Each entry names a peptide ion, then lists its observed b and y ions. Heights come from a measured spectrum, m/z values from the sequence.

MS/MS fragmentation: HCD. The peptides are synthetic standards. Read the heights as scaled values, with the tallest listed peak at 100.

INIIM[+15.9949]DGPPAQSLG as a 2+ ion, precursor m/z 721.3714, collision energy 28
189.123 30 y2
228.134 70 b2
276.155 19 y3
341.218 100 b3
404.214 14 y4
454.302 29 b4
572.304 8 y6
601.338 26 b5
669.357 48 y7
716.365 26 b6
726.378 18 y8
773.386 39 b7
841.405 9 y9
870.439 15 b8
988.440 14 y10
1038.529 34 b10
1166.587 14 b11
1253.620 19 b12

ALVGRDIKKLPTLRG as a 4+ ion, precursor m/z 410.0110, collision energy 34
185.128 9 b2
232.140 1 y2
272.166 22 y5(2+)
328.708 1 y6(2+)
345.224 6 y3
392.756 3 y7(2+)
446.272 16 y4
451.949 2 y12(3+)
456.803 6 y8(2+)
484.972 8 y13(3+)
522.667 2 y14(3+)
543.325 100 y5
612.346 3 b6
656.409 18 y6
677.420 2 y12(2+)
726.954 2 y13(2+)
783.496 3 y14(2+)
784.504 8 y7

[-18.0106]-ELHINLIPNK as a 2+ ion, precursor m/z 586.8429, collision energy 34
147.113 12 y1
225.123 2 b2
261.156 19 y2
358.208 100 y3
362.182 49 b3
471.293 6 y4
474.785 6 y8(2+)
475.266 20 b4
584.377 2 y5
589.309 55 b5
698.420 8 y6
702.393 68 b6
811.504 6 y7
815.477 18 b7

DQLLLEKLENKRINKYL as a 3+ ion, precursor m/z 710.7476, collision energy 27
132.102 8 y1
244.093 100 b2
295.165 16 y2
357.177 49 b3
470.261 16 b4
524.817 6 y8(2+)
583.345 4 b5
589.338 4 y9(2+)
709.928 20 y11(2+)
774.449 33 y12(2+)
806.488 4 y6
830.991 71 y13(2+)
887.533 69 y14(2+)
918.539 24 b15(2+)
944.075 61 y15(2+)
1000.070 4 b16(2+)
1048.626 4 y8
1177.669 2 y9

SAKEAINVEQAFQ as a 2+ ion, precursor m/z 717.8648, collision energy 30
147.076 100 y1
159.076 2 b2
287.171 3 b3
294.145 81 y2
357.693 3 b7(2+)
365.182 11 y3
407.227 8 b8(2+)
416.214 10 b4
471.748 13 b9(2+)
487.251 19 b5
493.241 8 y4
535.777 11 b10(2+)
571.296 15 b11(2+)
600.335 26 b6
622.283 4 y5
714.378 13 b7
813.446 22 b8
835.394 2 y7
942.489 12 b9
1070.548 8 b10
1141.585 21 b11
1288.653 8 b12

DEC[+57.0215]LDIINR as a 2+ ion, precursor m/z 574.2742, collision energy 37
175.119 25 y1
245.077 27 b2
289.162 21 y2
402.246 33 y3
405.107 24 b3
515.330 69 y4
630.357 100 y5
743.441 55 y6
903.472 49 y7

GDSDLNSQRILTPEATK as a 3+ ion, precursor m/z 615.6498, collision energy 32
147.113 15 y1
173.056 28 b2
248.160 19 y2
260.088 8 b3
273.150 4 y5(2+)
319.198 19 y3
323.674 1 y6(2+)
375.115 10 b4
448.240 3 y4
487.220 3 b9(2+)
488.199 4 b5
514.809 8 y9(2+)
545.293 45 y5
578.838 11 y10(2+)
622.354 48 y11(2+)
646.341 30 y6
679.375 100 y12(2+)
735.917 72 y13(2+)
759.425 12 y7
793.431 44 y14(2+)
836.947 60 y15(2+)
872.509 5 y8
973.433 3 b9
1086.517 2 b10

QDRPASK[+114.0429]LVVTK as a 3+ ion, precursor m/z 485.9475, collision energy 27
147.113 55 y1
244.093 5 b2
248.160 89 y2
280.194 3 y5(2+)
284.646 3 b5(2+)
328.162 2 b6(2+)
347.229 81 y3
400.194 7 b3
401.263 16 y6(2+)
444.779 21 y7(2+)
446.297 92 y4
449.230 10 b7(2+)
505.773 13 b8(2+)
528.824 9 y9(2+)
555.307 15 b9(2+)
559.381 100 y5
568.284 27 b5
604.841 9 b10(2+)
606.875 33 y10(2+)
655.316 43 b6
664.388 67 y11(2+)
801.519 8 y6
888.551 7 y7
897.454 7 b7

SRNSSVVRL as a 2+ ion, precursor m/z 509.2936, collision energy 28
132.102 17 y1
244.140 19 b2
288.203 12 y2
358.183 7 b3
387.271 12 y3
443.746 100 b8(2+)
465.778 13 y8(2+)
486.340 10 y4
532.247 9 b5
573.372 22 y5
631.316 59 b6
660.404 33 y6
730.384 61 b7
774.447 100 y7